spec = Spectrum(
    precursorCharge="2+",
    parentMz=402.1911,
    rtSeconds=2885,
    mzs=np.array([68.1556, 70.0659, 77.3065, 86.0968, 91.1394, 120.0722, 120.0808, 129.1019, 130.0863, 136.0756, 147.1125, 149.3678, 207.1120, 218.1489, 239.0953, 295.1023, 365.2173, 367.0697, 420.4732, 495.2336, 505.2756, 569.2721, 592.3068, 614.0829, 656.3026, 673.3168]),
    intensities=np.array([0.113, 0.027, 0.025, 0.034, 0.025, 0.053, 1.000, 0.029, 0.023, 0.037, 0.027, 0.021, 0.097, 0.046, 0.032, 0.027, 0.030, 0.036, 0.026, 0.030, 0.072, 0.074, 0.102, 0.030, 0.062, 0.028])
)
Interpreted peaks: 120.0808 [immonium F], 129.1019 [y1-H2O], 130.0863 [y1-NH3], 147.1125 [y1], 207.1120 [a2], 218.1489 [y2], 365.2173 [y3], 505.2756 [y5-CH4SO], 569.2721 [y5], 592.3068 [y6-CH4SO], 656.3026 [y6]
Proposed sequence: FSGM(ox)FAK
Confidence: 99%
Formula: C37H54N8O10S
Theoretical neutral mass: 802.3684 Da
Matched intensity: 74%
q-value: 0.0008
Neutral mass: 802.368 Da

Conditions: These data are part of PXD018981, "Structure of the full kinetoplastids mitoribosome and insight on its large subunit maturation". Species in the dataset: Leishmania tarentolae and Trypanosoma cruzi cruzi. enzyme=trypsin. Mass spectrometer: Q Exactive.